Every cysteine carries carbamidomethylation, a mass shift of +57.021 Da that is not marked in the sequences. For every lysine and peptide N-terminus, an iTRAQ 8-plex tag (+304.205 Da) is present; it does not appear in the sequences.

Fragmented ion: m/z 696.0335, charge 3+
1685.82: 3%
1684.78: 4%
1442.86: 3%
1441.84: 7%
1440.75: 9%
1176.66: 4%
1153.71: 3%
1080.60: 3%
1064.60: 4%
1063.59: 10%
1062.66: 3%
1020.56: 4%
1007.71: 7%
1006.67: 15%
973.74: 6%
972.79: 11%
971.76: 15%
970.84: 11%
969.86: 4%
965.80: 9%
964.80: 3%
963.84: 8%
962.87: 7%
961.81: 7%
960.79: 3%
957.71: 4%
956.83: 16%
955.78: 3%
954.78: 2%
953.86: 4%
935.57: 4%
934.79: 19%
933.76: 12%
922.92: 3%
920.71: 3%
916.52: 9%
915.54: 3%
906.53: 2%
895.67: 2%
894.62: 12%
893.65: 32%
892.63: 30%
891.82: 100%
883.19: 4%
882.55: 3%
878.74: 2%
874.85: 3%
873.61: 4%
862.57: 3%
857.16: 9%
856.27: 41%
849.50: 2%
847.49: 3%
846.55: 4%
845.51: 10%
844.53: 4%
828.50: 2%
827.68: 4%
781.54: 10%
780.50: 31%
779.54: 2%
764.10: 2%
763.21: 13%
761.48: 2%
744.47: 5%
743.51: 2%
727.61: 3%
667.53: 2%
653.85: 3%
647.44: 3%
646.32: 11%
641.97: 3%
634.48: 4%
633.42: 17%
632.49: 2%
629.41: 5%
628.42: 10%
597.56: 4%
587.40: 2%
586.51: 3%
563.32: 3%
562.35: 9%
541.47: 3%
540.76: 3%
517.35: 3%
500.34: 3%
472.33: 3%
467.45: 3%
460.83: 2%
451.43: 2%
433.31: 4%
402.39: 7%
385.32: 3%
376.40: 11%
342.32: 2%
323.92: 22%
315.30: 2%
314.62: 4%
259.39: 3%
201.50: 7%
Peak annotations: [(323.92, "y5(2+)"), (376.40, "b1"), (385.32, "y3-NH3"), (402.39, "y3"), (433.31, "b2"), (467.45, "y8(2+)"), (500.34, "y4-NH3"), (517.35, "y4"), (562.35, "b3"), (563.32, "b3 iso1"), (597.56, "y10(2+)"), (628.42, "y5-H2O"), (633.42, "b4"), (634.48, "b4 iso1"), (646.32, "y5"), (647.44, "y5 iso1"), (727.61, "y12(2+)"), (743.51, "y6-H2O"), (761.48, "y6"), (763.21, "y13(2+)"), (780.50, "b5"), (781.54, "b5 iso1"), (827.68, "y14(2+)"), (844.53, "y7-H2O"), (845.51, "y7-NH3"), (846.55, "y7-NH3 iso1"), (856.27, "y15(2+)"), (862.57, "y7"), (893.65, "b6"), (894.62, "b6 iso1"), (916.52, "y8-NH3"), (933.76, "y8"), (956.83, "b15(2+)"), (1006.67, "b7"), (1007.71, "b7 iso1"), (1063.59, "y9-NH3"), (1064.60, "y9-NH3 iso1"), (1080.60, "y9"), (1153.71, "b8"), (1440.75, "b11"), (1441.84, "b11 iso1"), (1684.78, "b13"), (1685.82, "b13 iso1")]
First choice: AGEAFIIFATDEDARR
Conf.: almost certain, 99%
PTMs: only the fixed ones; Calculated mass: 2085.0798 Da; Precursor mass error: -0.5 ppm; Matched intensity: 51%; Bond coverage: 14 of 15; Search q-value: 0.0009; Order taken from the database: A14-R15

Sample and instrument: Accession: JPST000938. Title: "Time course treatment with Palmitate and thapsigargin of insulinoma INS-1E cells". Species of origin: Rattus rattus. Sample details: material: INS-1E insulinoma cells; strain: INS-1E. Peptides were produced with trypsin as the protease. These are CID spectra acquired on LTQ Orbitrap Velos. Fragment m/z values are accurate only to about 0.5.